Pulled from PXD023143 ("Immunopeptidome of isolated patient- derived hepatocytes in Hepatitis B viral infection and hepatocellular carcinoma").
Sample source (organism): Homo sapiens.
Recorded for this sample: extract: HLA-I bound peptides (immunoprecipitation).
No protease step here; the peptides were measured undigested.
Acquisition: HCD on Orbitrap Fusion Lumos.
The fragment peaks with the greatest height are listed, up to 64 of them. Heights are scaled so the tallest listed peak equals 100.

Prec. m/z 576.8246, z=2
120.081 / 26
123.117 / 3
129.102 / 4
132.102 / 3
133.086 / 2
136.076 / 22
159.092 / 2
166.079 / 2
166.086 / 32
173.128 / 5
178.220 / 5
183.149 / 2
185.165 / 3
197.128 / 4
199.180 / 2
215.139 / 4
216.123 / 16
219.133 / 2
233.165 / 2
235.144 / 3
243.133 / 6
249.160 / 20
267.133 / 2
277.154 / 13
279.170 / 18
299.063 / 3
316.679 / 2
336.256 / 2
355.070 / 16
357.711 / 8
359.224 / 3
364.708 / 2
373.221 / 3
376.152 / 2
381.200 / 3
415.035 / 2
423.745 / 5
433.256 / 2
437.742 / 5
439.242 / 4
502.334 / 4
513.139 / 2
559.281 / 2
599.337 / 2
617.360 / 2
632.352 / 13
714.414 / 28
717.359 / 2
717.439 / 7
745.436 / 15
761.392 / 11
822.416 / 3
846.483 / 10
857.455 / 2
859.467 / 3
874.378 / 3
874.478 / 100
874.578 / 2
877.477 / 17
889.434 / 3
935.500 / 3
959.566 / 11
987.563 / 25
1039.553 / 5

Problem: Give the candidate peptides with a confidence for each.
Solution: IYRAQLELF
How sure: 0.99

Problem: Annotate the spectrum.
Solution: 874.478 b7, 166.086 y1, 120.081 immonium F, 987.563 b8, 136.076 immonium Y, 249.160 a2, 279.170 y2, 745.436 b6, 632.352 b5, 277.154 b2, 959.566 a8, 846.483 a7, 717.439 a6, 243.133 LE internal, 1039.553 y8, 437.742 b7++, 215.139 LE-CO internal, 373.221 b6++, 859.467 y7-NH3, 857.455 b7-NH3, 433.256 b3, 316.679 b5++, 364.708 b6-NH3++
Probable second peptide in the scan: YLYPDITRL, 2+, precursor 577.32. Ions: 132.102 y1, 502.334 y4, 617.360 y5, 714.414 y6, 877.477 y7